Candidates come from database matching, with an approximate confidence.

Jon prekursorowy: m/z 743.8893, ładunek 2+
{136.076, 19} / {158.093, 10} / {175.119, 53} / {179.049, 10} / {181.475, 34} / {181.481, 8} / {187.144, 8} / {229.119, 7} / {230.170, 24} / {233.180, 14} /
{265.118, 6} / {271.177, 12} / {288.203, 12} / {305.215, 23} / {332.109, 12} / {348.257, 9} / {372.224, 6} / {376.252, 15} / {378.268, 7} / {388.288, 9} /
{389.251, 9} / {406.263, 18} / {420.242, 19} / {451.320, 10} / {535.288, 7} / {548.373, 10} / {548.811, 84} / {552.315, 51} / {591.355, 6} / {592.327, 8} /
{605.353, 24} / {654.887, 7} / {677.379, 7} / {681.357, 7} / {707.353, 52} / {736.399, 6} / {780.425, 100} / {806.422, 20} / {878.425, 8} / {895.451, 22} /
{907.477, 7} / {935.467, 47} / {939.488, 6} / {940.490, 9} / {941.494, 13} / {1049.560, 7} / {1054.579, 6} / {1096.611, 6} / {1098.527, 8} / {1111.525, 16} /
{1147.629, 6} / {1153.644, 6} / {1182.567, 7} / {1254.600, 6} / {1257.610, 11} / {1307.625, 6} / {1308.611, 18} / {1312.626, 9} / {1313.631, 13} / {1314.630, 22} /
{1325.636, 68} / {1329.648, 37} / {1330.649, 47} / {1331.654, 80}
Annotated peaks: 175.119 = y1 +R | 288.203 = y2 +L | 389.251 = y3 +T | 552.315 = y4 +Y | 681.357 = y5 +E | 780.425 = y6 +V | 895.451 = y7 +D | 1111.525 = y9 +SE | 376.252 = b1 +(tmtpro)-A | 592.327 = b3 +SE | 707.353 = b4 +D | 806.422 = b5 +V | 935.467 = b6 +E | 1098.527 = b7 +Y | 158.093 = y1-NH3 | 271.177 = y2-NH3 | 372.224 = y3-NH3 | 535.288 = y4-NH3 | 878.425 = y7-NH3 | 348.257 = a1 | 332.109 = internal SED | 136.076 = immonium Y | 305.215 = tag ion
ID: (tmtpro)-ASEDVEYTLR
Posterior probability: 0.99
Modifications: a TMTpro tag on the N-terminus; Monoisotopic mass: 1485.7636 Da; Error: +0.3 ppm; Explained intensity: 43%; Backbone bonds with an ion: 8 of 9; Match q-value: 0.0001; Species: Mus musculus; Neutral mass: 1485.764 Da; Stretches of unproven order: S2-E3

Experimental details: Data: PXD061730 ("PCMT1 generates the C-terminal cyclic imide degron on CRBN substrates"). Species in the dataset: Homo sapiens and Mus musculus. Recorded for this sample: run type: fraction series; material: hippocampus; tmt channels: wild type and Crbn knockout mice (4 each); fraction: 7. Digestion: trypsin. Spectra from Orbitrap Eclipse, fragmentation method HCD.